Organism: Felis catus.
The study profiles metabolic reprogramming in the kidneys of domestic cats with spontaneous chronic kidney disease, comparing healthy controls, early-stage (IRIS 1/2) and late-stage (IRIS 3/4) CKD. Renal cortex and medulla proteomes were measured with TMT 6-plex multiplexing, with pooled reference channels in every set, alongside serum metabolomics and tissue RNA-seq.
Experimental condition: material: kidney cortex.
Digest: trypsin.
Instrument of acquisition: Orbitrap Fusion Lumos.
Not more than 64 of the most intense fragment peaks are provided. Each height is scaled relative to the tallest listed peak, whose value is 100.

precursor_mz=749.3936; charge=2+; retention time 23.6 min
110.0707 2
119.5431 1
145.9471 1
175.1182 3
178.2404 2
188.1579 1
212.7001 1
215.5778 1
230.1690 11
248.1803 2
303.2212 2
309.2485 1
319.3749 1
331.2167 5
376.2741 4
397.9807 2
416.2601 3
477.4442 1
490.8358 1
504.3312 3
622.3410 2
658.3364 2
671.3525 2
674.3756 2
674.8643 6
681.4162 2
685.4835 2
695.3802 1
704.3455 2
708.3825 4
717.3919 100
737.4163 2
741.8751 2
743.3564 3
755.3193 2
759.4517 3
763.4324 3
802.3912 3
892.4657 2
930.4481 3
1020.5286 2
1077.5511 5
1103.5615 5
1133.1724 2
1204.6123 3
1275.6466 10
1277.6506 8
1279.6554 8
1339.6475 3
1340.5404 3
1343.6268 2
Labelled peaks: 717.3919 [parent-CH4SO²⁺], 230.1690 [whole tag], 331.2167 [b1], 1103.5615 [y7-CH4SO], 376.2741 [y1], 504.3312 [y2], 930.4481 [b6-CH4SO], 802.3912 [b5-CH4SO], 763.4324 [y4], 303.2212 [a1], 671.3525 [b4-CH4SO], 1020.5286 [y6], 892.4657 [y5]
Peptide: (tmt)-TM(ox)QEMQQK(tmt) 90%
Chemical formula: C56[13C]8H110N14[15N]2O20S2
Precursor mass error: -0.4 ppm
Matched intensity: 59%
Bonds covered: 6 of 7
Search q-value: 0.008
Species: Felis catus